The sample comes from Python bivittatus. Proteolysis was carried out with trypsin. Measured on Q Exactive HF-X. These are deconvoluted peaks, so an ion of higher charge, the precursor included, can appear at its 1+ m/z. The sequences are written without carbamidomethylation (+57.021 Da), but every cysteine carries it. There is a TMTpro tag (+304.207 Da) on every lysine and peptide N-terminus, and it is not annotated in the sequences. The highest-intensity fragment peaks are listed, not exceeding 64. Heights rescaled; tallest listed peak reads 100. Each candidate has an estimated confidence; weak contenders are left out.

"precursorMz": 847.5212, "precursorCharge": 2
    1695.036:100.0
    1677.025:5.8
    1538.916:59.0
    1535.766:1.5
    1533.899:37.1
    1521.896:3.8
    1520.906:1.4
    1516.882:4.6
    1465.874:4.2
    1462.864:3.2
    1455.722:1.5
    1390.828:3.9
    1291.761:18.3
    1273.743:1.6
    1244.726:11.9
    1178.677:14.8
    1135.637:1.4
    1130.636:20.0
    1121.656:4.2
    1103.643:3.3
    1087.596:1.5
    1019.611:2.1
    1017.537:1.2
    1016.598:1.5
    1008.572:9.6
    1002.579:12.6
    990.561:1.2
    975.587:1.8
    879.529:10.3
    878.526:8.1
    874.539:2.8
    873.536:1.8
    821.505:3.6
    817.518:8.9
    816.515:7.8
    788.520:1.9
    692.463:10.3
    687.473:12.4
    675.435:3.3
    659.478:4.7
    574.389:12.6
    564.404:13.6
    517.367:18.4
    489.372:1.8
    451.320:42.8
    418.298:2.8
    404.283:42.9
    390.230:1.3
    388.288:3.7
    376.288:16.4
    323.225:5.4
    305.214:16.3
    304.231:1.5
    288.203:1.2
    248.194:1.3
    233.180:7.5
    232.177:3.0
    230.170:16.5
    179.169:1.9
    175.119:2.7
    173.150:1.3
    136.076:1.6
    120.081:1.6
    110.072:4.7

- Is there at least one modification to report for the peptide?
  No, none.

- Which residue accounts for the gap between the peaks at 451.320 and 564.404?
  The residue matching the gap of 113.084 is leucine or isoleucine (L/I), residue mass 113.084.

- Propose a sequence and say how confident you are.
  VLGLEGEQIK
Confidence in the match: very strong, 99%
Also possible: -

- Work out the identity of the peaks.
  451.32 y1, 564.40 y2, 692.46 y3, 821.51 y4, 878.53 y5, 404.28 b1, 517.37 b2, 574.39 b3, 687.47 b4, 816.52 b5, 873.54 b6, 1002.58 b7, 1130.64 b8, 675.44 y3-NH3, 1273.74 y9-NH3, 376.29 a1, 489.37 a2, 659.48 a4, 788.52 a5, 305.21 whole tag

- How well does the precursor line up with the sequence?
  That is an error of +0.4 ppm, since the calculated m/z is 847.5208.